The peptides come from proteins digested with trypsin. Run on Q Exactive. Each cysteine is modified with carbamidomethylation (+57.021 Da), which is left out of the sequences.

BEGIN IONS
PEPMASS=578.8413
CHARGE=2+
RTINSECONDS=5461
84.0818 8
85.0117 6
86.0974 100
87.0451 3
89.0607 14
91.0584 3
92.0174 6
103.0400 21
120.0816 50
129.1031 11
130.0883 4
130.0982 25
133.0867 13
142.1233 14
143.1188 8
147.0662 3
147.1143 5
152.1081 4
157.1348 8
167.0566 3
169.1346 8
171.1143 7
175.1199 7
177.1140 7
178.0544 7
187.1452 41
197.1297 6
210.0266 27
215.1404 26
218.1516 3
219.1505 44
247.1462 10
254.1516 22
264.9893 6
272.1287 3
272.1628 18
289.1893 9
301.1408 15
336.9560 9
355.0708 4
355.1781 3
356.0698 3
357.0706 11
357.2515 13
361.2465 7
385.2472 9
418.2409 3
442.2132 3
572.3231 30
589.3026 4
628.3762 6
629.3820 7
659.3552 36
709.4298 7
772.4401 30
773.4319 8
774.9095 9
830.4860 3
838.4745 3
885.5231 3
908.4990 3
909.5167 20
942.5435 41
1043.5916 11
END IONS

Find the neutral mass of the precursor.
Evaluating 2 × (m/z − 1.00728) gives 1155.668 Da.

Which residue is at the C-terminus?
It is lysine (K).

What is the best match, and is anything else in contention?
LTGLISPWAAK
Probability: 99%
Other candidates: -

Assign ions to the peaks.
{"84.0818": "immonium K-NH3", "86.0974": "immonium L/I", "129.1031": "y1-H2O+", "130.0883": "y1-NH3+", "143.1188": "int. GL-CO", "147.1143": "y1+", "171.1143": "int. GL", "187.1452": "a2+", "197.1297": "b2-H2O+", "215.1404": "b2+", "218.1516": "y2+", "254.1516": "b3-H2O+", "272.1628": "b3+", "289.1893": "y3+", "355.1781": "int. PWA", "357.2515": "a4+", "385.2472": "b4+", "442.2132": "int. SPWA", "572.3231": "y5+", "659.3552": "y6+", "772.4401": "y7+", "885.5231": "y8+", "942.5435": "y9+", "1043.5916": "y10+"}

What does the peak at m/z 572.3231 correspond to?
Peak m/z 572.3231 -> y5+: the last 5 residues (PWAAK), charge 1+.

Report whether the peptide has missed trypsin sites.
None.

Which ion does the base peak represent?
At m/z 86.0974: immonium L/I, corresponding to the immonium ion of leucine or isoleucine.

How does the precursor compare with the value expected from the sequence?
Error in ppm: +2.5 (calculated m/z 578.8399).